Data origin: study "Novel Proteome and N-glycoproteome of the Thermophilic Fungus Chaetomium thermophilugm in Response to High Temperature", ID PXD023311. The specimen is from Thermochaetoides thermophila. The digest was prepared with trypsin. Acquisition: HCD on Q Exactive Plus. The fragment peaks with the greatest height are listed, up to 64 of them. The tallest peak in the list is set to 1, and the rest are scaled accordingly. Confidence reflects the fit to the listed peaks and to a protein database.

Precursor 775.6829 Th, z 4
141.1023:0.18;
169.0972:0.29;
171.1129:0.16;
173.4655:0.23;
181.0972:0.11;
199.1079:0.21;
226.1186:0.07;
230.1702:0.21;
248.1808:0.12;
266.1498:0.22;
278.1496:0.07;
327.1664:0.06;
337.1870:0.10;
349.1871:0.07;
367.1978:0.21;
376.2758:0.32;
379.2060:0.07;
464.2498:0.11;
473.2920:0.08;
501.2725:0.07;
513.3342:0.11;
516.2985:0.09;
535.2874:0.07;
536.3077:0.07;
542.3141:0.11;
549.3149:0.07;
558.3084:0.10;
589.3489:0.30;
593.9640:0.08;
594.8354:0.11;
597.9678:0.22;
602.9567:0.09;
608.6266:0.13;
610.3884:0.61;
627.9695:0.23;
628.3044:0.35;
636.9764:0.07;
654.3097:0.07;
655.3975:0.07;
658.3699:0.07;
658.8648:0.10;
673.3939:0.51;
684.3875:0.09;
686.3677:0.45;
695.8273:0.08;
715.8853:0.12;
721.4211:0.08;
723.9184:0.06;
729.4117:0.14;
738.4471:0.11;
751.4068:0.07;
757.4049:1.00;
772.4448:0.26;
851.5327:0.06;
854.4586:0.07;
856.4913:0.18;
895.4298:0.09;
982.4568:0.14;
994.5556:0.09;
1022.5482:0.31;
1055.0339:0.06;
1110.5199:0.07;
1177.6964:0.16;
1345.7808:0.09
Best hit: [TMT6plex]-EQAQAPPAPTPAPAPTPAPTQIQPHK[TMT6plex]
Chance of being right: 99%
Mods: a TMT 6/10/11-plex tag on the N-terminus and a TMT 6/10/11-plex tag on K26
Chemical formula: C134[13C]8H225N35[15N]2O40
Calculated mass: 3098.6919 Da
Cleavages seen: 15 of 25
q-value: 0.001
Organism: Chaetomium thermophilum
Observed mass: 3098.702 Da
Fragment assignments:
mz,ion
376.2758,y_1 +K[TMT6plex]
513.3342,y_2 +H
610.3884,y_3 +P
738.4471,y_4 +Q
851.5327,y_5 +I
1177.6964,y_8 +PTQ
589.3489,y_8^2
1345.7808,y_10 +PA
673.3939,y_10^2
723.9184,y_11^2 +T
772.4448,y_12^2 +P
856.4913,y_14^2 +PA
558.3084,b_3 +[TMT6plex]-EQA
686.3677,b_4 +Q
757.4049,b_5 +A
854.4586,b_6 +P
1022.5482,b_8 +PA
721.4211,y_4-17
658.3699,a_4
729.4117,a_5
994.5556,a_8
141.1023,int AP-28
169.0972,int AP
171.1129,int PT-28
181.0972,int PT-18
199.1079,int PT
226.1186,int QP
266.1498,int APP
327.1664,int PTQ
337.1870,int APPA
367.1978,int PAPT
464.2498,int PPAPT
535.2874,int PAPTPA
230.1702,cleaved tag